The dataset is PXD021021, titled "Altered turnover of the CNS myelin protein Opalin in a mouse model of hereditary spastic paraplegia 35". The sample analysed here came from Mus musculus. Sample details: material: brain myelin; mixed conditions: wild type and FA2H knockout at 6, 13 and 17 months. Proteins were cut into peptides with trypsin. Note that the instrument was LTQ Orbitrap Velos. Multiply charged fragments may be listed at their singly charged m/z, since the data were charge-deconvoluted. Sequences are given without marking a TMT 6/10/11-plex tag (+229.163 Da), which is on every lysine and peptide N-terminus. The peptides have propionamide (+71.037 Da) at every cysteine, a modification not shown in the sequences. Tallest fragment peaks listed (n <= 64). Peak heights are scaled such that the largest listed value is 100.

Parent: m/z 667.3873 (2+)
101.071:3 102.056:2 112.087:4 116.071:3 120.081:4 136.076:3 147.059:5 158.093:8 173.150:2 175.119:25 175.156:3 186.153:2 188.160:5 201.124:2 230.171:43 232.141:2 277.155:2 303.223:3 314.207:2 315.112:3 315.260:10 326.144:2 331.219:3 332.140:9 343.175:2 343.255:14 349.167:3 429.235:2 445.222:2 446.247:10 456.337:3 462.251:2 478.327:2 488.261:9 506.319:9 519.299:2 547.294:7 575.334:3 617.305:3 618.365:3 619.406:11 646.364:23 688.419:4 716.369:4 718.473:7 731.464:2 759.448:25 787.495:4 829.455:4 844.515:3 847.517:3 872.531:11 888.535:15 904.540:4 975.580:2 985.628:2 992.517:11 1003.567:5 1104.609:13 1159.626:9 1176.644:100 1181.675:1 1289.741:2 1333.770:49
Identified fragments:
175.119,y1 +R
349.167,y2 +C
462.251,y3 +L
575.334,y4 +I
688.419,y5 +I
787.495,y6 +V
888.535,y7 +T
1003.567,y8 +D
331.219,b1 +T
446.247,b2 +D
547.294,b3 +T
646.364,b4 +V
759.448,b5 +I
872.531,b6 +I
158.093,y1-NH3
332.140,y2-NH3
445.222,y3-NH3
303.223,a1
519.299,a3
618.365,a4
1333.770,parent
314.207,int(TVI)
429.235,int(DTVI)
112.087,immonium R-NH3
230.171,whole tag
Peptide candidates: {"TDTVIILCR": "secure, 99%"}
Formula: C55[13C]4H105N14[15N]O17S
Calculated mass: 1332.7638 Da
Precursor error: -2.8 ppm
Share of listed intensity explained: 50%
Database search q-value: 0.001
From protein: Calcyclin-binding protein (Cacybp, Q9CXW3)
Position in protein: 148-156
Precursor neutral mass: 1332.760 Da